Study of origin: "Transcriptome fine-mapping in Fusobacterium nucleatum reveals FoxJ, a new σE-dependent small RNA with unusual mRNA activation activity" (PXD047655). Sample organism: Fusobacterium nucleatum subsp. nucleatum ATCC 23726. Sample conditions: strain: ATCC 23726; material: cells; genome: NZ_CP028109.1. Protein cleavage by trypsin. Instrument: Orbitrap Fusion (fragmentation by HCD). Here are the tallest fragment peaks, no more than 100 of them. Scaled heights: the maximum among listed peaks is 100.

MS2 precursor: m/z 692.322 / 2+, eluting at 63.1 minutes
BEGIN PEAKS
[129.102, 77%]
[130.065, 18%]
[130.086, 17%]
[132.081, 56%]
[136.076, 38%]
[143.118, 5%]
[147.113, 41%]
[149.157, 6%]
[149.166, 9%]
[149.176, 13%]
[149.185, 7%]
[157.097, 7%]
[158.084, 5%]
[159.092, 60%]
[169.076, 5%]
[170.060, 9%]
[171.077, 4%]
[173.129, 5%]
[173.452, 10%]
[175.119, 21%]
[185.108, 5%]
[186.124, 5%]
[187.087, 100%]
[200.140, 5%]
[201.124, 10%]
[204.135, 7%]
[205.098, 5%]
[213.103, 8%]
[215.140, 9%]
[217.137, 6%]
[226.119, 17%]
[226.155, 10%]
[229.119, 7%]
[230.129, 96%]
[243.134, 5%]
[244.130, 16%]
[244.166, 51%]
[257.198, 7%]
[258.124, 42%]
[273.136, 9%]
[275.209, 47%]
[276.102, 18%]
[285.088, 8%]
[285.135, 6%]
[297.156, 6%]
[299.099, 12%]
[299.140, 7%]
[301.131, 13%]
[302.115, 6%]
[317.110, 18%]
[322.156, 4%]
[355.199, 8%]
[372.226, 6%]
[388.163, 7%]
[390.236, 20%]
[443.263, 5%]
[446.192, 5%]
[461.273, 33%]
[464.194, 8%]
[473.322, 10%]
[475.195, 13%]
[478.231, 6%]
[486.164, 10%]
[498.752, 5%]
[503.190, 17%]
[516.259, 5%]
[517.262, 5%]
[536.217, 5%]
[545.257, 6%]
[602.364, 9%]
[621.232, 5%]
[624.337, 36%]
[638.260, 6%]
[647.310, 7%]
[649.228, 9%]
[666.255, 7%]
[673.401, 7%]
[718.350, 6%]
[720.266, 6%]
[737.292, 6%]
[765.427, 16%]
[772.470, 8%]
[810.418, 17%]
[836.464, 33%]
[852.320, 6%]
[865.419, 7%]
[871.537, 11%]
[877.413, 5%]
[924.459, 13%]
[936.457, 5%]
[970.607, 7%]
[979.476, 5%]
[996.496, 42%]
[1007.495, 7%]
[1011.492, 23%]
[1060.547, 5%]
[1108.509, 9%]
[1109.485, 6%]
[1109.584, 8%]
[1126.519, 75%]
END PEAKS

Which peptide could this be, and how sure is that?
AWDSNWYADKK
Reliability: 0.99
Other possibilities: nothing close

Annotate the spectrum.
129.102 [y1-H2O] | 130.086 [y1-NH3] | 136.076 [Y immonium] | 147.113 [y1] | 159.092 [W immonium] | 230.129 [a2] | 257.198 [y2-H2O] | 258.124 [b2] | 275.209 [y2] | 299.099 [DSN-H2O internal] | 317.110 [DSN internal] | 372.226 [y3-H2O] | 388.163 [SNW internal] | 390.236 [y3] | 443.263 [y4-H2O] | 461.273 [y4] | 464.194 [NWY internal] | 478.231 [YADK internal] | 503.190 [WDSN internal] | 536.217 [WYAD internal] | 624.337 [y5] | 810.418 [y6] | 924.459 [y7] | 1011.492 [y8] | 1108.509 [y9-H2O] | 1109.485 [y9-NH3] | 1126.519 [y9]

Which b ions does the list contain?
b2.